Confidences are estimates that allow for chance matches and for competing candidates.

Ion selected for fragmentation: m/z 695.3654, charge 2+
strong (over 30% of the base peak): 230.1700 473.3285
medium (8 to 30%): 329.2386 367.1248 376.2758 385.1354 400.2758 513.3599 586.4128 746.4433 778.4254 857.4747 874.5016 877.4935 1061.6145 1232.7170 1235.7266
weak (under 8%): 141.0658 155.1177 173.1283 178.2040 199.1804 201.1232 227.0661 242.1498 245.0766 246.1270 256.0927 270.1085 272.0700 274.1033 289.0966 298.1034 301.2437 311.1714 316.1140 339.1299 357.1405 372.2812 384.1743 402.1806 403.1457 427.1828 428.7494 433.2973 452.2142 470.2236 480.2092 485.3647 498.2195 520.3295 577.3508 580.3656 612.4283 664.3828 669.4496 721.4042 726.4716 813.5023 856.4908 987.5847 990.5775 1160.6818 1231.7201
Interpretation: EDASIQC[+57.0215]LPK[+229.1629] 0.99
Elemental formula: C56[13C]4H101N14[15N]O20S
Precursor error: -0.7 ppm
Matched intensity: 52%
Bonds covered: 8 of 9
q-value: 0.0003
Protein: Scavenger receptor cysteine-rich type 1 protein M130 (Cd163, Q2VLH6)
Protein positions: 1023-1032
Species: Mus musculus
Neutral mass: 1388.716 Da
Interpreted peaks:
173.1283	SI-CO internal
201.1232	SI internal
227.0661	b(2)-H2O
230.1700	cleaved tag
242.1498	IQ internal
245.0766	b(2)
256.0927	DAS-H2O internal
274.1033	DAS internal
289.0966	QC[+57.0215] internal
298.1034	b(3)-H2O
316.1140	b(3)
376.2758	y(1)
385.1354	b(4)-H2O
402.1806	IQC[+57.0215] internal
403.1457	b(4)
473.3285	y(2)
498.2195	b(5)-H2O
586.4128	y(3)
746.4433	y(4)
857.4747	y(5)-NH3
874.5016	y(5)
987.5847	y(6)

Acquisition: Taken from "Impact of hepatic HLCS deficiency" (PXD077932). The biological source of the sample is Mus musculus. The sample: run type: fraction series; material: liver; genotype: Hlcs floxed; time: 24 h fasted; tmt mix: eGFP-injected control and iCre-injected Hlcs liver knockout; fraction: 10. Protein cleavage by trypsin. For these measurements the instrument was Orbitrap Fusion Lumos and fragmentation was done by HCD.